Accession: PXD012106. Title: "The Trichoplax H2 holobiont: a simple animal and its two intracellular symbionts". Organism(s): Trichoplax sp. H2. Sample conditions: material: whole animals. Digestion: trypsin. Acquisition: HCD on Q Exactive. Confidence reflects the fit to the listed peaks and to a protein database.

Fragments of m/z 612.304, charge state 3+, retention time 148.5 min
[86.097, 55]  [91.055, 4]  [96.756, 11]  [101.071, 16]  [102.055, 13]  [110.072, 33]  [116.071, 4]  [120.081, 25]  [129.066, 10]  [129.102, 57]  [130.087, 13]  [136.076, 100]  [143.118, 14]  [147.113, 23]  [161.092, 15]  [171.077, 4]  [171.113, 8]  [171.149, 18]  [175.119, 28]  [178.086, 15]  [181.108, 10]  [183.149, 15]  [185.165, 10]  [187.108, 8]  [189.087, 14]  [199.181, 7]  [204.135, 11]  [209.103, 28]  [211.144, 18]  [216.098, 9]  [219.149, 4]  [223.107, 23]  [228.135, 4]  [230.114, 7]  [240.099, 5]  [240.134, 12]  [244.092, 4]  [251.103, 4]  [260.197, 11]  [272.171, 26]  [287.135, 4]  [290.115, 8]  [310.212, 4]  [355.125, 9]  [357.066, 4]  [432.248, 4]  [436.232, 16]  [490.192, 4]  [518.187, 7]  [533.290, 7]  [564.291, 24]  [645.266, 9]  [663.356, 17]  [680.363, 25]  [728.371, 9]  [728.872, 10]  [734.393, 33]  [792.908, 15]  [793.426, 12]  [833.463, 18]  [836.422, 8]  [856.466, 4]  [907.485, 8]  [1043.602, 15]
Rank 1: YSGAASVDDLKDFYRK, 0.90
Modified residues: none
Chemical formula: C82H123N21O27
Theoretical neutral mass: 1833.8897 Da
Cleavages seen: 6 of 15
Source protein: Protein disulfide-isomerase (TRIADDRAFT_63251, B3RSE4)
Residues: 194-209
Interpreted peaks: 86.097 imm L/I, 120.081 imm F, 129.102 y1-H2O, 130.087 y1-NH3, 136.076 imm Y, 147.113 y1, 216.098 int(SGA), 223.107 a2, 230.114 int(AAS), 251.103 b2, 287.135 int(SGAA), 290.115 b3-H2O, 728.371 y5, 728.872 y12++, 792.908 y14++, 836.422 y15++, 856.466 y6
Apparently also in the isolation window: QENYQKPLVAVQFNR (3+), giving 175.119 y1, 436.232 y3, 564.291 y4, 663.356 y5, 734.393 y6, 833.463 y7, 1043.602 y9